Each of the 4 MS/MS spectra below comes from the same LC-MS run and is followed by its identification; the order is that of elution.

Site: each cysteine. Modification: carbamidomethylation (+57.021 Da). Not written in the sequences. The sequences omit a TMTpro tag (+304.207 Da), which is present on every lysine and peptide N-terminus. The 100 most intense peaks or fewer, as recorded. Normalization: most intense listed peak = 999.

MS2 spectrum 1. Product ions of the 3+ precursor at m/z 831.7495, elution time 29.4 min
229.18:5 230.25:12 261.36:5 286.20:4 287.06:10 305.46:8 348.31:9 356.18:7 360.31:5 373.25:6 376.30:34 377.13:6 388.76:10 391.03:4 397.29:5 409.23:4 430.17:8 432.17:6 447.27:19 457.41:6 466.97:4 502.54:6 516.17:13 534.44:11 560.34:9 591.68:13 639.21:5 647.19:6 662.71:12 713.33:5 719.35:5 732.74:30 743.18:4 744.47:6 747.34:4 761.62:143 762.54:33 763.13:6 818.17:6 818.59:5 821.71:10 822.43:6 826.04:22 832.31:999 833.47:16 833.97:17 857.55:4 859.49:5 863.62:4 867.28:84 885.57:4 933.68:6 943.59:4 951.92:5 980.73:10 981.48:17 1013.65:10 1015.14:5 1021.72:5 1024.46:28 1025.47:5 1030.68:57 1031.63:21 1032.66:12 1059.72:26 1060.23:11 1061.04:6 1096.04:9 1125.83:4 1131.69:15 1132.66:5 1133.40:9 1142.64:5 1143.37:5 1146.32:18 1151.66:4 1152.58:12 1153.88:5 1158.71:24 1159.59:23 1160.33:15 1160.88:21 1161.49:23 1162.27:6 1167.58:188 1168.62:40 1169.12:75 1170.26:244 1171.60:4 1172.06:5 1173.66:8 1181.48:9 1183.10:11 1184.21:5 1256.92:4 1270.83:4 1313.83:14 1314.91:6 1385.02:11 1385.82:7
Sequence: AASGAGGSSAAAGSRPGDGGSLGSGAR
Reliability: very high
Labelled peaks:
761.62  y9
867.28  b18²⁺
1030.68  y12
376.30  b1
762.54  y9 M+1
732.74  b15²⁺
1059.72  y26²⁺
826.04  prec-H2O³⁺
1031.63  y12 M+1
1160.33  b26²⁺
534.44  b3
980.73  y24²⁺
1096.04  b24²⁺
560.34  y6
348.31  a1
373.25  y4-NH3
377.13  b1 M+1
229.18  y2-NH3
1021.72  b10

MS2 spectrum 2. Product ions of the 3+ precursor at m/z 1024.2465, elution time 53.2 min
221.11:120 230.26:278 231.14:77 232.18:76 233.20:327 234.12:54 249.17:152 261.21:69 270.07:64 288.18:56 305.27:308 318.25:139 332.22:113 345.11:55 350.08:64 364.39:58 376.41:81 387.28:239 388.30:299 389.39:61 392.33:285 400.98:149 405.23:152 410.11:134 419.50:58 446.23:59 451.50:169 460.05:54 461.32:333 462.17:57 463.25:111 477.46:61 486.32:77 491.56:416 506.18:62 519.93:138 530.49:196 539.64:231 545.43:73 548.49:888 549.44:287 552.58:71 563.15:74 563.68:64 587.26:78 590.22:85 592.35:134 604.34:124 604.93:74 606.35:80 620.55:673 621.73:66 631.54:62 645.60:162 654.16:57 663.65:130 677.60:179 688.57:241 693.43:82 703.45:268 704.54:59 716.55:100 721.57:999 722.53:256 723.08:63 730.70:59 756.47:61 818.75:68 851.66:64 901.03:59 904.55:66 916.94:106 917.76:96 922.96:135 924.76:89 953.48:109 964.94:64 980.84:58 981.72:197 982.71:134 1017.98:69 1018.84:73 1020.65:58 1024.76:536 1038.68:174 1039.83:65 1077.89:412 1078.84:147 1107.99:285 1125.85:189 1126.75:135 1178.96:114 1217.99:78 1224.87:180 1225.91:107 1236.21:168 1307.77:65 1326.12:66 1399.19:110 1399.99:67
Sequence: SVETPYGSVTFTVYGTPKPK
Reliability: very high
Labelled peaks:
721.57  b4
548.49  y2
620.55  b3
491.56  b2
1077.89  y4
549.44  y2 M+1
392.33  b1
722.53  b4 M+1
539.64  y4²⁺
981.72  b6
530.49  y2-H2O
1125.85  b8
1224.87  b9
1038.68  b7
451.50  y1
1078.84  y4 M+1
1126.75  b8 M+1
982.71  b6 M+1
663.65  b10²⁺
1178.96  y5
1225.91  b9 M+1
590.22  y5²⁺
818.75  b5
621.73  b3 M+1
1039.83  b7 M+1
1020.65  b7-H2O
364.39  a1
980.84  y3

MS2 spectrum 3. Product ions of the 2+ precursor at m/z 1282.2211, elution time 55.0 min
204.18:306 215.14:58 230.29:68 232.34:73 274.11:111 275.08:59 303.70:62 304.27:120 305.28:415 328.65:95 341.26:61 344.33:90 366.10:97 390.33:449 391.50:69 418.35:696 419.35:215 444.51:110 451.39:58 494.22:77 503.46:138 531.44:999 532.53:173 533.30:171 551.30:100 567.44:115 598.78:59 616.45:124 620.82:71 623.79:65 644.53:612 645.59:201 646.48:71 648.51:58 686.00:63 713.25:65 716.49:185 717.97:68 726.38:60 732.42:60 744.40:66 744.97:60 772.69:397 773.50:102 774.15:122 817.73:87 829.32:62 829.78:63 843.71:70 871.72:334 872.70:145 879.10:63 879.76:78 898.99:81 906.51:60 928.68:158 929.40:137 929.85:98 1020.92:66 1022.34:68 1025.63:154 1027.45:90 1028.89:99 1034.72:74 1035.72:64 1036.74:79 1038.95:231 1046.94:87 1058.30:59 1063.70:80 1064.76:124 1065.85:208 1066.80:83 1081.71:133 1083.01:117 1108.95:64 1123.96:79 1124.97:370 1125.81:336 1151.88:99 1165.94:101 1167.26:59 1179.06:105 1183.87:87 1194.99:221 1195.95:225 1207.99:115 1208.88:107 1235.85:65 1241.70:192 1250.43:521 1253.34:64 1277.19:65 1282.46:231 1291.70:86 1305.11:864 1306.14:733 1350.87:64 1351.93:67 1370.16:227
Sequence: LLIQVGHEPM(+15.99)PPTLGTNVLGR selected as M+1
Reliability: very high
Labelled peaks:
531.44  b2
418.35  b1
644.53  b3
390.33  a1
772.69  b4
1124.97  y11
871.72  b5
1194.99  b8 or b20²⁺
419.35  b1 M+1
1065.85  b7
645.59  b3 M+1
716.49  y7
532.53  b2 M+1
928.68  b6
872.70  b5 M+1
503.46  a2
616.45  a3
444.51  y4
773.50  b4 M+1
1291.70  b9
1066.80  b7 M+1
232.34  y2
843.71  a5
1351.93  y13-NH3
1350.87  y13-H2O
829.78  y8
215.14  y2-NH3

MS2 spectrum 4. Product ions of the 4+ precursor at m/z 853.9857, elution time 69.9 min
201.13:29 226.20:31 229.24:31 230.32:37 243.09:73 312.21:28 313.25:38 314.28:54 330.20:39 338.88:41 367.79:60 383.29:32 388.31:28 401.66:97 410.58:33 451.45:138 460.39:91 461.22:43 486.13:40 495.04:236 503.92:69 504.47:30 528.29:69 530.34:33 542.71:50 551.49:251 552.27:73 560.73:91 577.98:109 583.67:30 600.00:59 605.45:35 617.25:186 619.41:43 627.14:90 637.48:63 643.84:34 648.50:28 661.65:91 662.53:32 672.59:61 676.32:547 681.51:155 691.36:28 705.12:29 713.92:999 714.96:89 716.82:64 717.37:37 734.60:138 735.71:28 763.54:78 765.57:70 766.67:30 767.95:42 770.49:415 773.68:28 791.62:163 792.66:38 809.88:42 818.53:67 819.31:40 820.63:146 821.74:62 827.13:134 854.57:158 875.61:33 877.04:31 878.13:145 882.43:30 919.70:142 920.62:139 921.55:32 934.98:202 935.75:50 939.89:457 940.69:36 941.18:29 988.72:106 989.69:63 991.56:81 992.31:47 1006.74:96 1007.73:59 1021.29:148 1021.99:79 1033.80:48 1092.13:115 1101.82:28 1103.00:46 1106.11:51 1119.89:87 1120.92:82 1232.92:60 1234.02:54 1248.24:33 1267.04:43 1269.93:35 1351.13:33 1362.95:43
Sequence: EGNASGVSLLEALDTILPPTRPTDKPL
Reliability: very high
Labelled peaks:
713.92  y10²⁺
676.32  b4
934.98  y14²⁺
681.51  b11²⁺
820.63  b6
919.70  b7
988.72  b8-H2O
1006.74  b8
460.39  b7²⁺
661.65  y3
560.73  b9²⁺
1119.89  b9
991.56  y15²⁺
763.54  b5
821.74  b6 M+1
1232.92  b10
1007.73  b8 M+1
1234.02  b10 M+1
605.45  b3
662.53  y3 M+1
229.24  y2

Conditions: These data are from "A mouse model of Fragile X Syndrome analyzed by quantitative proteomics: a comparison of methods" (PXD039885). The sample was obtained from Mus musculus. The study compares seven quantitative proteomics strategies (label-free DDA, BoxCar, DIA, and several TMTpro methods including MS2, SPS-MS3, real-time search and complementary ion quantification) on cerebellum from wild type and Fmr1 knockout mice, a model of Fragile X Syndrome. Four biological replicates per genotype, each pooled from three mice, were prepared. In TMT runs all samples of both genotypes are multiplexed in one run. Cryopulverized cerebellum lysed by sonication, DTT/CAA, SP3 cleanup and on-bead Trypsin/LysC digestion; TMTpro labeling and high pH reverse phase fractionation; EASY-nLC 1200, 50 cm EASY-Spray column, Orbitrap Eclipse with MS2, SPS-MS3 or RTS-MS3 acquisition. Sample conditions: material: cerebellum; tmt mix: wild type and Fmr1 knockout. The digestion used trypsin. Mass spectrometer Orbitrap Eclipse, fragmentation HCD. Fragment masses are of low resolution, good to about 0.5 m/z.